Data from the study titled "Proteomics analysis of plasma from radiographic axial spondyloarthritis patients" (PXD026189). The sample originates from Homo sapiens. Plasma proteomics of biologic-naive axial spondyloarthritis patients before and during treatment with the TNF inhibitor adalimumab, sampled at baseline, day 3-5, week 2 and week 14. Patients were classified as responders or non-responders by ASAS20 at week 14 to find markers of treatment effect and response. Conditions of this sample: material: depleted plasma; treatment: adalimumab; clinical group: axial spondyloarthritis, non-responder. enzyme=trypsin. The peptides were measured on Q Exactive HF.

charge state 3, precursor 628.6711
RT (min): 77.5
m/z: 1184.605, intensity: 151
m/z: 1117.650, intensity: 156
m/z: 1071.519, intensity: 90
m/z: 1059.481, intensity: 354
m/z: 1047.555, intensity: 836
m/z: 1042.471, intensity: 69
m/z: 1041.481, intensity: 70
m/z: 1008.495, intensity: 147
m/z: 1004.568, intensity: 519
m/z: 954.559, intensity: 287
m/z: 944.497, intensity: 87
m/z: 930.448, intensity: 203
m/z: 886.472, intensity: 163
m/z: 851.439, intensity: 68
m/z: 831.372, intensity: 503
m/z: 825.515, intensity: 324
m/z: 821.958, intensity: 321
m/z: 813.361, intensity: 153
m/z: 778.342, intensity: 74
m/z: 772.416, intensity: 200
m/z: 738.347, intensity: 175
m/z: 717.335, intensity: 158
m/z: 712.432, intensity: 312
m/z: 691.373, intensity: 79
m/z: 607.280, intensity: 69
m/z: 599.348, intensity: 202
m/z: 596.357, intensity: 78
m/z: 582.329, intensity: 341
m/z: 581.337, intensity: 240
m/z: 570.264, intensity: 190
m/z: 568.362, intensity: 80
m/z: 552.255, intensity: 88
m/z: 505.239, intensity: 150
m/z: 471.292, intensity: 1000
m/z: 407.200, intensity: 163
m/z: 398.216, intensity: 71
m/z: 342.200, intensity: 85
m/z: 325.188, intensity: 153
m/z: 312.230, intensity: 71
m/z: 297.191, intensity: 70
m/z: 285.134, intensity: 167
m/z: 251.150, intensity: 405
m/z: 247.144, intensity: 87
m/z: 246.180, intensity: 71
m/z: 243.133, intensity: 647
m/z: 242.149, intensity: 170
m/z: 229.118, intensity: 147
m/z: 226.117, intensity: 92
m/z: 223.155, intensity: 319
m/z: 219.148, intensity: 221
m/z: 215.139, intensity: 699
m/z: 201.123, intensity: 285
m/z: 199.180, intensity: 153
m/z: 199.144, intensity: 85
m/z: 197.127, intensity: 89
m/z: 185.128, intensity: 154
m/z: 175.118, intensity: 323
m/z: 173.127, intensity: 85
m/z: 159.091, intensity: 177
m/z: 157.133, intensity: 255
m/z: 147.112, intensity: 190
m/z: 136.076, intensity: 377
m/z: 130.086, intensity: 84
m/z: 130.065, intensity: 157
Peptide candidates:
1. (+42.01)-VHQYFNVELIQPGAVK, 0.85
Molecular formula: C88H134N22O24 | Precursor error: -1.4 ppm | Backbone bonds with an ion: 11 of 15 | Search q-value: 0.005 | Protein: Complement C3 (C3, P01024) | Residues: 1463-1478 | Taxon: Homo sapiens | Neutral mass: 1882.991 Da
Annotated peaks:
m/z 147.112: y1
m/z 246.180: y2
m/z 471.292: y5
m/z 599.348: y6
m/z 712.432: y7
m/z 825.515: y8
m/z 954.559: y9
m/z 407.200: b3
m/z 570.264: b4
m/z 717.335: b5
m/z 831.372: b6
m/z 930.448: b7
m/z 1059.481: b8
m/z 130.086: y1-NH3
m/z 582.329: y6-NH3
m/z 552.255: b4-H2O
m/z 813.361: b6-H2O
m/z 1041.481: b8-H2O
m/z 1042.471: b8-NH3
m/z 251.150: a2
m/z 226.117: int(PGA)
m/z 325.188: int(PGAV)
m/z 342.200: int(VEL)
m/z 136.076: immonium Y